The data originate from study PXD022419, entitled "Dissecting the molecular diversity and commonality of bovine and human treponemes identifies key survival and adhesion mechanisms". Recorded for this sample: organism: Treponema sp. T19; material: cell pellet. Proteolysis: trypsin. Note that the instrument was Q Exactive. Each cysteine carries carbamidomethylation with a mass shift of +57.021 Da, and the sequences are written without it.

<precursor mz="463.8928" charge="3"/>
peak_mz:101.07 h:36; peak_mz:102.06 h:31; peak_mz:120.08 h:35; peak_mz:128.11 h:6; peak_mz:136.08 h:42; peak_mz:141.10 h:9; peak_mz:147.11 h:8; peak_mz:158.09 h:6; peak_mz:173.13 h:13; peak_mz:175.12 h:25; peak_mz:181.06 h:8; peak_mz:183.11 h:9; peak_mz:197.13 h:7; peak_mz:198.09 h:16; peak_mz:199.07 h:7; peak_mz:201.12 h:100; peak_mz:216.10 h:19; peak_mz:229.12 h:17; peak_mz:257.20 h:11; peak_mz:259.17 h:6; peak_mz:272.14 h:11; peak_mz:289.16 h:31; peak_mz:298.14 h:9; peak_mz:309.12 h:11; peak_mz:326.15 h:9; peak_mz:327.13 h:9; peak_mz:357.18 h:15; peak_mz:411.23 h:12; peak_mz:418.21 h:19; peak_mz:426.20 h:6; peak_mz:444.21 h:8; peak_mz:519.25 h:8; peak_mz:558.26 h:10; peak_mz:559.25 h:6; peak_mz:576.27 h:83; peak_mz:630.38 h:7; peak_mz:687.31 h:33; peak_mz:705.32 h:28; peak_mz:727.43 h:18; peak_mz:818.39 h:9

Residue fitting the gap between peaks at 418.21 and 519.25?
The separation is 101.04, consistent with threonine (T) at residue mass 101.05.

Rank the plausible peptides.
1. DLQSQLEGTENR (confident)

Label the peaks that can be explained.
m/z 101.07: immonium Q
m/z 102.06: immonium E
m/z 158.09: y1-NH3
m/z 175.12: y1
m/z 198.09: internal QS-H2O
m/z 201.12: a2
m/z 216.10: internal QS
m/z 229.12: b2
m/z 272.14: y2-NH3
m/z 289.16: y2
m/z 357.18: b3
m/z 418.21: y3
m/z 426.20: b4-H2O
m/z 444.21: b4
m/z 519.25: y4
m/z 558.26: y5-H2O
m/z 559.25: y5-NH3
m/z 576.27: y5
m/z 687.31: y6-H2O
m/z 705.32: y6